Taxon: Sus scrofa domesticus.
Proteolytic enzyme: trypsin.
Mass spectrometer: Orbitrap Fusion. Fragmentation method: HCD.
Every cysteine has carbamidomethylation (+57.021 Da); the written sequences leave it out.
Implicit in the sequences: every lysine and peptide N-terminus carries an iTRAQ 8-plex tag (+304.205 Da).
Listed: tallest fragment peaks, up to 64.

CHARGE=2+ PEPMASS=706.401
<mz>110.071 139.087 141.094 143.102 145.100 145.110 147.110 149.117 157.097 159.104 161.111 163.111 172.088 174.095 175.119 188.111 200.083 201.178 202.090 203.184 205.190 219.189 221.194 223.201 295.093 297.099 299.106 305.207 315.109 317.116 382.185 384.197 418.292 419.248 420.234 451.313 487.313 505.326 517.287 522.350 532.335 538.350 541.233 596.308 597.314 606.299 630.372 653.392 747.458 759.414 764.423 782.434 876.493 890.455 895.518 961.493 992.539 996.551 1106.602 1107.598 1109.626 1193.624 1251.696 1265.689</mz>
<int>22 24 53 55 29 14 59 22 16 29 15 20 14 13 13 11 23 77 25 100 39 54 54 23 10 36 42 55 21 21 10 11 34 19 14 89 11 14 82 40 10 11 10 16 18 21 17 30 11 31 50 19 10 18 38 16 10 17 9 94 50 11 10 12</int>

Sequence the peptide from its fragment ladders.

The uncharged mass of the precursor at m/z 706.401 (2+) is 1410.787 Da.

The y ladder begins at 19.018 (water plus a proton) and is read from the C-terminus:
y1 451.313: +432.295 = K(+304.21)
y2 522.350: +71.037 = A
y3 653.392: +131.042 = M
y4 782.434: +129.042 = E
y5 895.518: +113.084 = L/I
Spacing between the final y ion and MH+: 516.28 = possibly D + P, after taking off the terminal +304.21

From the N-terminus, the b series, with one proton (1.007) as its origin:
b2 517.287: +516.280 = possibly D + P, after taking off the terminal +304.21
b3 630.372: +113.085 = L/I
b4 759.414: +129.042 = E
b5 890.455: +131.041 = M
b6 961.493: +71.038 = A
Subtracting water and the last b ion from MH+: 432.29 = K(+304.21)

What the steps support is [516.280 Da]LEMAK; they leave the rest open. Any L could be I.

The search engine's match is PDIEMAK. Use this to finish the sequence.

516.280 Da is [iTRAQ8plex]-PD, whose residues add up to 516.285.
Total: 1410.800 Da calculated, 1410.787 Da from the precursor.

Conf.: 0.98
Peak annotations: 451.313 y1; 517.287 b2; 764.423 y4-18; 522.350 y2; 895.518 y5; 759.414 b4; 653.392 y3; 782.434 y4; 890.455 b5; 630.372 b3; 961.493 b6; 505.326 y2-17; 992.539 y6-18